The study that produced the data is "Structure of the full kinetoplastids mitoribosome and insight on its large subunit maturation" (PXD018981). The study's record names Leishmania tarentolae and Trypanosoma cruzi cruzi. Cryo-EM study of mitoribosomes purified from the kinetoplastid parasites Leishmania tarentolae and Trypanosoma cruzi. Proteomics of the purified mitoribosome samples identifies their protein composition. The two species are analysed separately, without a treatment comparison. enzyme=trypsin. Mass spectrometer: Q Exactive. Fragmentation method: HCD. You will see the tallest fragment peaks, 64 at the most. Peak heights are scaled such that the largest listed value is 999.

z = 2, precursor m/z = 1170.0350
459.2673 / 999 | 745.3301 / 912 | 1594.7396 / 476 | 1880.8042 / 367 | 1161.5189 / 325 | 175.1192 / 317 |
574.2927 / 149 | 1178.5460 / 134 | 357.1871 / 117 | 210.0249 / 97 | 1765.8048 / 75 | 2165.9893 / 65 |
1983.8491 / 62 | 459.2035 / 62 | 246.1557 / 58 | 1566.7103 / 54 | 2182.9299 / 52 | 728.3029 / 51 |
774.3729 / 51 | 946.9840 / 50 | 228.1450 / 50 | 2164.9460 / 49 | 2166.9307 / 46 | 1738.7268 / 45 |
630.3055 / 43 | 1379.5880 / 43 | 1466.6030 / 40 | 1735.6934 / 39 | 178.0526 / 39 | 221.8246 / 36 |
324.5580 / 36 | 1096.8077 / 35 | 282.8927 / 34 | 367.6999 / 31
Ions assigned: y1 (175.1192); y2 (246.1557); y5 (459.2673); y6 (574.2927); y8 (774.3729); y12 (1178.5460); y16 (1594.7396); b2 (228.1450); b3 (357.1871); b5 (630.3055); b6 (745.3301); b10 (1161.5189); b12 (1379.5880); b17 (1880.8042); b21 (2164.9460); b6-NH3 (728.3029)
First choice: RAEC(cam)IDSVTESMSVAEDAAAAR, 99%
Formula: C92H155N29O38S2; Calculated monoisotopic mass: 2338.0529 Da; Matched intensity: 82%; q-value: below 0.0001; Protein match: DUF4460 domain-containing protein (LtaPh_2619800, A0A640KJ79); Location: 183-204; Protein's organism: Leishmania tarentolae; Neutral mass: 2338.055 Da